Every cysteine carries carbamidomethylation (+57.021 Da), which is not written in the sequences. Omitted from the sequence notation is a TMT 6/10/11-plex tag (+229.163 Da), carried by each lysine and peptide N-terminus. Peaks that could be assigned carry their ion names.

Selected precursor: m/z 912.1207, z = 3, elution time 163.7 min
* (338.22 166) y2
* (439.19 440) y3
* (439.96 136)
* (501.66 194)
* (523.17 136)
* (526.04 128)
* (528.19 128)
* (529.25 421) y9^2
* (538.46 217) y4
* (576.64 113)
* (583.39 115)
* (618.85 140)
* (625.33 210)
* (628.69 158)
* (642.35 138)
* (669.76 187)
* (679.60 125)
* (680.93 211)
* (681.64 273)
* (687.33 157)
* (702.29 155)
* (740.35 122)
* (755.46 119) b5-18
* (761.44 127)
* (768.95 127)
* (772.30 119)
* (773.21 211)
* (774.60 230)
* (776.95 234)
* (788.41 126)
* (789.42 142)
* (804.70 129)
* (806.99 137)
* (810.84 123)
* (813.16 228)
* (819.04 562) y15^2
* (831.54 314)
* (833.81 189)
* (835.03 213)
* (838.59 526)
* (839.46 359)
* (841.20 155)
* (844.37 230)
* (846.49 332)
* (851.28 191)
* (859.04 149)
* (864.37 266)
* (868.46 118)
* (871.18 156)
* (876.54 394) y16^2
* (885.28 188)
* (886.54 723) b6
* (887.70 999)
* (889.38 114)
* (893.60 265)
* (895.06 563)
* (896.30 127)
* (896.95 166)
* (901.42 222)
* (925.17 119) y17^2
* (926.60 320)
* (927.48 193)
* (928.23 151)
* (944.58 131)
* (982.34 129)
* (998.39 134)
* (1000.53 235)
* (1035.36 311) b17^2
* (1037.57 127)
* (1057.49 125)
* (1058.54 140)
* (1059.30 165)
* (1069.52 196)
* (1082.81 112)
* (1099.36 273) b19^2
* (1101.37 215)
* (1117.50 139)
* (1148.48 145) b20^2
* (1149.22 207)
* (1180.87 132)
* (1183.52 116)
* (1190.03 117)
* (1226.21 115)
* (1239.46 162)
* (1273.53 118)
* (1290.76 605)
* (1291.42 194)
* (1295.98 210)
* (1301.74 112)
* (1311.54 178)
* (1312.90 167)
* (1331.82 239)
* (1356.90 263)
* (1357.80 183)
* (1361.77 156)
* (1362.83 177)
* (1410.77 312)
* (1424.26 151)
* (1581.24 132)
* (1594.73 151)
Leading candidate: MDLLAIPDFSAGAM(ox)ENFGAVTYR
Reliability: confident
Next best: n/a
PTMs: oxidation on M14 | Molecular formula: C119[13C]4H189N28[15N]O37S2 | Monoisotopic mass: 2733.3345 Da | Mass error: +2.1 ppm | Protein match: Aminopeptidase (PAPYR_6119, A0ABQ8UIX4) | Position in protein: 284-306

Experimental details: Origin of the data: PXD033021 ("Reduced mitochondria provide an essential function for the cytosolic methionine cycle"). Sample species: Paratrimastix pyriformis. Enzyme: trypsin. The peptide ions were fragmented by CID; the mass spectrometer was Orbitrap Fusion. MS2 resolution: low (0.5 m/z tolerance).